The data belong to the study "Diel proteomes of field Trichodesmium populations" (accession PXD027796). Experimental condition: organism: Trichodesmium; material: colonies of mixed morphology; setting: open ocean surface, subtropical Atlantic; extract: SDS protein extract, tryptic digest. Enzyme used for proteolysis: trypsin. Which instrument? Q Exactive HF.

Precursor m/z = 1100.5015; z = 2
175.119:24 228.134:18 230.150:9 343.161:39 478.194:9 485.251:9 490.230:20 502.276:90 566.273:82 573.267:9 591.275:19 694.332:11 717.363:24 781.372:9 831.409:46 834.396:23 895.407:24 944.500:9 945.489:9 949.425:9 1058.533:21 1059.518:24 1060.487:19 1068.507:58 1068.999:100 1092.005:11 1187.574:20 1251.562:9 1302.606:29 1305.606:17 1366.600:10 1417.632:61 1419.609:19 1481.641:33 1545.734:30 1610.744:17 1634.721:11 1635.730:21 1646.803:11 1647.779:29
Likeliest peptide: GGLDFTKDDENINSQPFM[+15.9949]R - almost certain
Mods: oxidation on M18
Molecular formula: C93H142N26O34S
Mass error: -0.8 ppm
Intensity explained: 83%
Backbone bonds with an ion: 12 of 18
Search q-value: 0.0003
Peak assignments:
175.119 24 y1+
228.134 18 b3+
230.150 9 none
343.161 39 b4+
478.194 9 none
485.251 9 none
490.230 20 b5+
502.276 90 y4-CH4SO+
566.273 82 y4+
573.267 9 b6-H2O+
591.275 19 b6+
694.332 11 y5+
717.363 24 y6-CH4SO+
781.372 9 y6+
831.409 46 y7-CH4SO+
834.396 23 b8+
895.407 24 y7+
944.500 9 none
945.489 9 none
949.425 9 b9+
1058.533 21 y9-CH4SO+
1059.518 24 none
1060.487 19 none
1068.507 58 precursor-CH4SO++
1068.999 100 precursor-CH4SO++ M+1
1092.005 11 none
1187.574 20 y10-CH4SO+
1251.562 9 y10+
1302.606 29 y11-CH4SO+
1305.606 17 b12+
1366.600 10 y11+
1417.632 61 y12-CH4SO+
1419.609 19 none
1481.641 33 y12+
1545.734 30 y13-CH4SO+
1610.744 17 none
1634.721 11 b15+
1635.730 21 b15+ M+1
1646.803 11 none
1647.779 29 none